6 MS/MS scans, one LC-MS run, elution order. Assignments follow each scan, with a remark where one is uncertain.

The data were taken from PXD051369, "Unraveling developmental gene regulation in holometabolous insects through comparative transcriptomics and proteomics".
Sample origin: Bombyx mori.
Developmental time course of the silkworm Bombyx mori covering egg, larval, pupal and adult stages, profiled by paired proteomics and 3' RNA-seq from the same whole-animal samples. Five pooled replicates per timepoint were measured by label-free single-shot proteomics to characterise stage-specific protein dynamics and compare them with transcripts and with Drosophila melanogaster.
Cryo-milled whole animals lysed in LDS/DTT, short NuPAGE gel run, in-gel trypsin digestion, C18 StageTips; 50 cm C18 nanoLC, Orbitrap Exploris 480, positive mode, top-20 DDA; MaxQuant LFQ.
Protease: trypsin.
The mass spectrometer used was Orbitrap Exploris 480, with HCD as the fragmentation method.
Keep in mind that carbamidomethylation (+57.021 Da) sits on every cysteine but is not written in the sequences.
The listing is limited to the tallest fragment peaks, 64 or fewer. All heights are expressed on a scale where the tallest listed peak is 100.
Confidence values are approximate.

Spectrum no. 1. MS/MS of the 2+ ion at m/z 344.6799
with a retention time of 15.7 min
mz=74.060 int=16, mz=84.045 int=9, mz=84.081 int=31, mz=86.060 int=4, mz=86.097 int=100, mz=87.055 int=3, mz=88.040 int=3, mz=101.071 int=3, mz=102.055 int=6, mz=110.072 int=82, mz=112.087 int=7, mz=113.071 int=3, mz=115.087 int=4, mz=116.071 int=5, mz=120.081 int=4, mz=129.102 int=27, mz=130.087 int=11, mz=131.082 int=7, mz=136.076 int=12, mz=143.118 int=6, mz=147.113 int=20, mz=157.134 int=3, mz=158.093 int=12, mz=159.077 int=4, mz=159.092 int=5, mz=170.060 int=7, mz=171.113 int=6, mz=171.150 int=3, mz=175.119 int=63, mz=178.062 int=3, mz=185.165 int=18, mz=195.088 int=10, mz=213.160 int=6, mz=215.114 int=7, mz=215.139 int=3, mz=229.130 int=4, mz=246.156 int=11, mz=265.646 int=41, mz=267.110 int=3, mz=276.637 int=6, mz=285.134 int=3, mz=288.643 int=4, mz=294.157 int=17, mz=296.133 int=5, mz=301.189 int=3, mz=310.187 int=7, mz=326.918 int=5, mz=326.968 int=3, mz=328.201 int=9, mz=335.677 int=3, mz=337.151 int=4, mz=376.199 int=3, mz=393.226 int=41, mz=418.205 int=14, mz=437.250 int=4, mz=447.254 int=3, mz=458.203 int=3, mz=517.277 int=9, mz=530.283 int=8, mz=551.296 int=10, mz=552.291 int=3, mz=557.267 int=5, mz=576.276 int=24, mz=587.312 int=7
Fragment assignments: nothing assigned
Best candidate: unassigned

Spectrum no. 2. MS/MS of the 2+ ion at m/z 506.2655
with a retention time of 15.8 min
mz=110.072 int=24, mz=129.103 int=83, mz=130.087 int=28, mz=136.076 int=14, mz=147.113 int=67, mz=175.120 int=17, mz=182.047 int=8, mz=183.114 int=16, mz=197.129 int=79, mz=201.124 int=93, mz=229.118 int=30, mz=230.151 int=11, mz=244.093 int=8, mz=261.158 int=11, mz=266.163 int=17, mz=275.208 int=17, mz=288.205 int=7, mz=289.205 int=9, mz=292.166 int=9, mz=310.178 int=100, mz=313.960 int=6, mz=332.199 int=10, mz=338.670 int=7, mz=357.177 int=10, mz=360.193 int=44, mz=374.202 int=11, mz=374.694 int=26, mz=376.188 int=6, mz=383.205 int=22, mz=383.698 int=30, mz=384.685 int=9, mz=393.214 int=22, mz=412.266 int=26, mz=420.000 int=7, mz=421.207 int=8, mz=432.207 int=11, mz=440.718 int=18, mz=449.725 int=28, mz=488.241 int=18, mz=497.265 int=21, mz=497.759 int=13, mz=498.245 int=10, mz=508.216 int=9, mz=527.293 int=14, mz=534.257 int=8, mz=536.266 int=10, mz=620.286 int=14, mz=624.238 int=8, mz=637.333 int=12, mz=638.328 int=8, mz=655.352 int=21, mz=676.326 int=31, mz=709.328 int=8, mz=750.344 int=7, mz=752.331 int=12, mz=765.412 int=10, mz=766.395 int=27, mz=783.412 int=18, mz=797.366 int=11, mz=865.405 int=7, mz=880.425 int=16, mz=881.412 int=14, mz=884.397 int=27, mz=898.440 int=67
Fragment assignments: nothing assigned
Best candidate: none found

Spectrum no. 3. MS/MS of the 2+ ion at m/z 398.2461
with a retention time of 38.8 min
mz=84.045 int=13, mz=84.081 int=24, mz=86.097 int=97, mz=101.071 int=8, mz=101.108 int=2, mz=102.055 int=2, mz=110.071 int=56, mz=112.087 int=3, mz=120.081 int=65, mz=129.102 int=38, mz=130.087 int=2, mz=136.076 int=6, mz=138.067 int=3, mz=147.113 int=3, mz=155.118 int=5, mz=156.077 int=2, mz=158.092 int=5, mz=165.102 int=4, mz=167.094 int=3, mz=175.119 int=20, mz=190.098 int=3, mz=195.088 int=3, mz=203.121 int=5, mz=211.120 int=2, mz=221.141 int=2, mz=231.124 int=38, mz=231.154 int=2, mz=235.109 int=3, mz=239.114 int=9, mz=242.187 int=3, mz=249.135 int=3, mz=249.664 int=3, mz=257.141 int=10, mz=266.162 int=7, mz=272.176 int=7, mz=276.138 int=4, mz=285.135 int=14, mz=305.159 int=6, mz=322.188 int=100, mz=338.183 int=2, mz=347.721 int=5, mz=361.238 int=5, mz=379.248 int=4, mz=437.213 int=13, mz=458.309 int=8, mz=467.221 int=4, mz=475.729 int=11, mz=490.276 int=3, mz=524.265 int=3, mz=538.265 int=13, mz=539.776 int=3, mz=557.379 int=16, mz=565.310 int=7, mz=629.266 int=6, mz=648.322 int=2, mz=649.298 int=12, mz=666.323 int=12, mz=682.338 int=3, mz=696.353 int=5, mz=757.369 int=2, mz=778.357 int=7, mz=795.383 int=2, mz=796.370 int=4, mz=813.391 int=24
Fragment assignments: nothing assigned
Best candidate: unknown
Some peaks fit a peptide that may have been co-isolated: LKHFQTDFR [z=3] - y1 (175.119), b2 (242.187), y2 (322.188), b3 (379.248), y3 (437.213), y4 (538.265), y5 (666.323), y6 (813.391)

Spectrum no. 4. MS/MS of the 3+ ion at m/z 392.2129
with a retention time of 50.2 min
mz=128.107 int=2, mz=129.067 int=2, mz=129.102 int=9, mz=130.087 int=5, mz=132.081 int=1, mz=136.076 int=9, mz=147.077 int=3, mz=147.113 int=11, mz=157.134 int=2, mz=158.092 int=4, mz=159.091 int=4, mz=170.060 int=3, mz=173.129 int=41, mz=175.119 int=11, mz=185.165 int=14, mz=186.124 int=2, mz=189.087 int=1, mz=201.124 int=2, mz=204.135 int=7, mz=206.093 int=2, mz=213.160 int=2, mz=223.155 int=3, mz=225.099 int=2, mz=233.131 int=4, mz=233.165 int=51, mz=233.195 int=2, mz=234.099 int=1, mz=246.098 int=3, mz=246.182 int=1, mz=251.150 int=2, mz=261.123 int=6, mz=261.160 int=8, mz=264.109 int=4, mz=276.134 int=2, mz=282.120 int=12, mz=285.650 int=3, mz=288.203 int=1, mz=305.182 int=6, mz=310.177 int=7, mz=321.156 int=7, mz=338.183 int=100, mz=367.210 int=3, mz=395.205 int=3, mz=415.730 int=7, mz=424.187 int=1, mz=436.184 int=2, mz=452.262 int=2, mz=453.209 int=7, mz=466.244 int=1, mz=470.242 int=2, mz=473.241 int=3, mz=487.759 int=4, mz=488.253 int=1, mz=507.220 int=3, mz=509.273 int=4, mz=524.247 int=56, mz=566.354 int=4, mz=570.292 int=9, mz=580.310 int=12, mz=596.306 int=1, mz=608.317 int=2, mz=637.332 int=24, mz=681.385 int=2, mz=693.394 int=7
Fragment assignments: nothing assigned
Best candidate: no confident match

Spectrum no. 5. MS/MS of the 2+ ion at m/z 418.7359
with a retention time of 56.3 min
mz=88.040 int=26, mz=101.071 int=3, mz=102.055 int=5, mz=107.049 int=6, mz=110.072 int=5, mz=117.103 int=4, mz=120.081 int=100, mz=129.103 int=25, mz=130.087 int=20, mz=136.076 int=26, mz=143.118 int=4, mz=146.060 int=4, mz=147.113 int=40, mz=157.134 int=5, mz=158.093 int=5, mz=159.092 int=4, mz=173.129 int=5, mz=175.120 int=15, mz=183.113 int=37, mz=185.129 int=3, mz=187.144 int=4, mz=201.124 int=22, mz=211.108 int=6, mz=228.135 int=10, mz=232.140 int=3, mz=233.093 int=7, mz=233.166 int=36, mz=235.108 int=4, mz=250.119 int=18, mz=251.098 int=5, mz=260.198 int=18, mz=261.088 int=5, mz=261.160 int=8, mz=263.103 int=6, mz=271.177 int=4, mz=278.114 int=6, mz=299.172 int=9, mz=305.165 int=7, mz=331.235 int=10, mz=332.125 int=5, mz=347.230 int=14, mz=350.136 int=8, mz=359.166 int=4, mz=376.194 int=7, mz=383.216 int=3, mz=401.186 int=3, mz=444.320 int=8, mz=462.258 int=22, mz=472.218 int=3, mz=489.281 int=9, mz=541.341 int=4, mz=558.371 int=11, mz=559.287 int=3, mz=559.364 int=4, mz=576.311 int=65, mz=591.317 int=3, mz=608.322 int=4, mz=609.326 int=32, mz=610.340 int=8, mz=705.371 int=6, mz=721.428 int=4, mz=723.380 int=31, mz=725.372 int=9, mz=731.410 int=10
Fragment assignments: imm(F) (120.081), y5 (576.311), a2 (233.166), y6 (723.380), y1 (175.120), y4 (489.281), b2 (261.160), y3 (376.194), y6-18 (705.371), y1-17 (158.093), y3-17 (359.166), y5-17 (559.287)
Best candidate: IFSLSNR
Posterior probability: 0.90
Modifications: none | Molecular formula: C37H61N11O11 | Precursor error: +2.4 ppm | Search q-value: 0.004

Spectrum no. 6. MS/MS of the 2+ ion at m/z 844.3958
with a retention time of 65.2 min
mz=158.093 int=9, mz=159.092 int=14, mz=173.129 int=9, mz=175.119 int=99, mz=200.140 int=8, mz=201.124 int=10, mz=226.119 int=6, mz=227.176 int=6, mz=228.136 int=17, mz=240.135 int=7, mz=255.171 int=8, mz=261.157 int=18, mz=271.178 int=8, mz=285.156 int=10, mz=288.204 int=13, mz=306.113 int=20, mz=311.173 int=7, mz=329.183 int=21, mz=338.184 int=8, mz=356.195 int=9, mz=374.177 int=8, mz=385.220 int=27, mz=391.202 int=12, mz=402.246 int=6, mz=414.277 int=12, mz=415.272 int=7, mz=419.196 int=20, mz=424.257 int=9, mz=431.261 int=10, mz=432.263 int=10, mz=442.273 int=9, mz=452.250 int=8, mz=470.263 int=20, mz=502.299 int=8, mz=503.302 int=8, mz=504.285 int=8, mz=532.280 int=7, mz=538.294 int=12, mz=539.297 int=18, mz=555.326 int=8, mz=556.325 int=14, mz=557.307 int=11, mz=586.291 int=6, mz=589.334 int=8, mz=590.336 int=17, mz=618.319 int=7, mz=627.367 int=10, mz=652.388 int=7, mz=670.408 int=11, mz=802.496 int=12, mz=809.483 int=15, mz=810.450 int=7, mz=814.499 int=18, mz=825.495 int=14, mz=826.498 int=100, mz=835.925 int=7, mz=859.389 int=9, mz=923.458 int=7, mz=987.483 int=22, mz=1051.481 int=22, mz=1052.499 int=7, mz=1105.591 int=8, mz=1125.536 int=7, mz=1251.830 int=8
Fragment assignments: nothing assigned
Best candidate: unassigned